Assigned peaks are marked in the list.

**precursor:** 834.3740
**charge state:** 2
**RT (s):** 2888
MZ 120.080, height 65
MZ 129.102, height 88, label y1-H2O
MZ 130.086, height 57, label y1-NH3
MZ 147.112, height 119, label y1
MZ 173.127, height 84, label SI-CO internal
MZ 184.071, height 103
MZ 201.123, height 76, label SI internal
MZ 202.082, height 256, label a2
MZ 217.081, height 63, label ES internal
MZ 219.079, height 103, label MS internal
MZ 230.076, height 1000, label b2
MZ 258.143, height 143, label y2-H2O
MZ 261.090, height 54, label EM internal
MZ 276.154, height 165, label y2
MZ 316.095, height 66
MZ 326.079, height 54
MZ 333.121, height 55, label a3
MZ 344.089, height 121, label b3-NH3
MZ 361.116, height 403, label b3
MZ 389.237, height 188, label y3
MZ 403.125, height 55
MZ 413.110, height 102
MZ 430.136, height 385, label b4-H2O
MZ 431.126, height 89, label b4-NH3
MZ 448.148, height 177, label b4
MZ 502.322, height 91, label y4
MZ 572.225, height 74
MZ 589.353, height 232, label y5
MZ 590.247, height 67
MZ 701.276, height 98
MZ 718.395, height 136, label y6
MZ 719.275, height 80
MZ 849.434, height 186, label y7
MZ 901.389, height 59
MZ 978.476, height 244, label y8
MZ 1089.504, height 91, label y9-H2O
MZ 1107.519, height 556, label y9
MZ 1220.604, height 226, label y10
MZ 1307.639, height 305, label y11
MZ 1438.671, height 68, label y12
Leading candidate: NDMSIEEMESLIEK
Confidence: high, 99%
Chemical formula: C68H114N16O28S2
Monoisotopic mass: 1666.7430 Da
Explained intensity: 88%
Precursor neutral mass: 1666.733 Da

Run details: The peptides result from digestion with trypsin. Acquired on Orbitrap Exploris 480 with HCD.